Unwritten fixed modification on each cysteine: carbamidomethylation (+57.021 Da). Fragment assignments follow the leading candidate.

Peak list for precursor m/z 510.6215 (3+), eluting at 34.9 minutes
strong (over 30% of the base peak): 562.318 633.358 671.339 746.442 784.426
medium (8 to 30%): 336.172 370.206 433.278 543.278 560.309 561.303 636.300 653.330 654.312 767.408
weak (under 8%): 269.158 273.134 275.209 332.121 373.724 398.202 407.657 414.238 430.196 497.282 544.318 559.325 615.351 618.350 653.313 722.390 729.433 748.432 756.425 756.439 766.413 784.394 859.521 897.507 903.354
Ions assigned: 275.209 is y2+, 433.278 is y4+, 562.318 is y5+, 633.358 is y6+, 746.442 is y7+, 373.724 is y7++, 859.521 is y8+, 615.351 is y11++, 414.238 is b4+, 543.278 is b5+, 671.339 is b6+, 336.172 is b6++, 784.426 is b7+, 897.507 is b8+, 544.318 is y5-H2O+, 653.330 is b6-H2O+, 654.312 is b6-NH3+, 766.413 is b7-H2O+, 756.425 is a7+
Best hit: GKDLEQIIAEGTKK
Confidence: 50%
Alternatives: GKDIEQIIAEGTKK - 50%

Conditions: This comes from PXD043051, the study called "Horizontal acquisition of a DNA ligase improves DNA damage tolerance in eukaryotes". Material from Adineta vaga was analysed. Recorded for this sample: material: whole animal soluble protein extract. Cleavage enzyme: trypsin. Spectrometer: timsTOF Pro.